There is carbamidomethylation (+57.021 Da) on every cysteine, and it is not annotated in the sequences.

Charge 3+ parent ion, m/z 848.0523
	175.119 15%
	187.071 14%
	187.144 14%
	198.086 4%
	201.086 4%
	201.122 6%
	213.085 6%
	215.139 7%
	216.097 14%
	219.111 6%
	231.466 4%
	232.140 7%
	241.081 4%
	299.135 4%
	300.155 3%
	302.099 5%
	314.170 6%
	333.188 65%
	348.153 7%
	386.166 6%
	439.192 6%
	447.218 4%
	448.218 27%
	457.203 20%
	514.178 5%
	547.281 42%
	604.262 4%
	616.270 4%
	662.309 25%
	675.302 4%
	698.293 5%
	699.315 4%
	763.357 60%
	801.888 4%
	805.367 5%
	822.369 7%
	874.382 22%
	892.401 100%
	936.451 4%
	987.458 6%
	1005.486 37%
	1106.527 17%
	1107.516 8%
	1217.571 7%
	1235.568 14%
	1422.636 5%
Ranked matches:
* STNTAFAELADGEETIETDVDTGR	very high
Elemental formula: C104H164N28O46 | Mass error: -0.1 ppm | Matched intensity: 88% | Bonds covered: 12 of 23 | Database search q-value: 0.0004 | Precursor neutral mass: 2541.135 Da
Peak identities: 175.119 (y1) | 232.140 (y2) | 333.188 (y3) | 448.218 (y4) | 547.281 (y5) | 662.309 (y6) | 763.357 (y7) | 892.401 (y8) | 1005.486 (y9) | 1106.527 (y10) | 1235.568 (y11) | 822.369 (b8) | 216.097 (y4-NH3++) | 874.382 (y8-H2O) | 987.458 (y9-H2O) | 1217.571 (y11-H2O) | 386.166 (b4-H2O) | 457.203 (b5-H2O) | 604.262 (b6-H2O) | 675.302 (b7-H2O) | 187.071 (AD internal) | 187.144 (TI-CO internal) | 201.086 (AE internal) | 215.139 (TI internal) | 219.111 (AF internal) | 300.155 (LAD internal) | 302.099 (DGE internal) | 314.170 (AEL internal) | 348.153 (FAE internal)

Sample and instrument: Multi-omics study (metagenomics, metatranscriptomics, metabolomics and metaproteomics) of fecal microbiomes from people with Parkinson's disease, people with idiopathic REM sleep behaviour disorder (a prodrome of Parkinson's disease) and healthy controls. These runs are label-free metaproteomics of stool samples, aimed at functional differences of the gut microbiome between the groups. Fecal proteins reduced (DTT), alkylated (iodoacetamide), SP3 bead clean-up, trypsin digestion, two peptide elution fractions; nanoLC on Acclaim PepMap C18 coupled via TriVersa NanoMate to Q Exactive HF, full MS 350-1550 m/z at 120,000 resolution, label-free. Sample conditions: organism: human gut metagenome; material: feces. Digestion: trypsin. Spectra were acquired on Q Exactive HF.